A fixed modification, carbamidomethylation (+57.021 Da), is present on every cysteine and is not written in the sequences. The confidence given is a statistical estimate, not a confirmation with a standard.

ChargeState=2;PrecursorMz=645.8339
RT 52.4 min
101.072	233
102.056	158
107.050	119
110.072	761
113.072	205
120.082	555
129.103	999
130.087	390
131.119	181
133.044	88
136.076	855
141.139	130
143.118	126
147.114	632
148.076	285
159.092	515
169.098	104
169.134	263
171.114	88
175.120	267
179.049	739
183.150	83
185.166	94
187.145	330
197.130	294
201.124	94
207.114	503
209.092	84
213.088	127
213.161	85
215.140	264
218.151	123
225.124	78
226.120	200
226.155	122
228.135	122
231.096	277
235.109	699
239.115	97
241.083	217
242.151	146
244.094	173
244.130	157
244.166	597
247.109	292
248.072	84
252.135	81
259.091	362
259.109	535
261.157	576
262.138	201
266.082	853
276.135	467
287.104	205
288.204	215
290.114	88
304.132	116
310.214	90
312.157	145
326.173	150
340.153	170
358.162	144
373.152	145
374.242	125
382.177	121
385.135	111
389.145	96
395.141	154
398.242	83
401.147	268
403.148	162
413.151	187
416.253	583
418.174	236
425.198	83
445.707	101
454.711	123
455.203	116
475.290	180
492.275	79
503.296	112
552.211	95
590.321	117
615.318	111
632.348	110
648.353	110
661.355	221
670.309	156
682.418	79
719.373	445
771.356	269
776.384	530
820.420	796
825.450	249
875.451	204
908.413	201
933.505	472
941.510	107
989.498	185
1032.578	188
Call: EEVLTSEQLSR, 0.99
PTMs: none
Formula: C53H91N15O22
Intensity explained: 16%
Cleavages seen: 6 of 10
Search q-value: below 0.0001
Species: Candida albicans
Neutral mass: 1289.653 Da
Stretches of unproven order: S6-E7, Q8-S10
Identified fragments:
imm(Q): 101.072
a1: 102.056
y1: 175.120
a2: 231.096
b2-H2O: 241.083
b2: 259.091
b3-H2O: 340.153
b3: 358.162
y4: 503.296
y5-NH3: 615.318
y6: 719.373
y7: 820.420
y8: 933.505
y9: 1032.578

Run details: The sample is from Candida albicans. Sample conditions: material: isolated mitochondria; extract: FASP trypsin digest. Proteolytic enzyme: trypsin. Run on LTQ Orbitrap Elite, fragmented with HCD.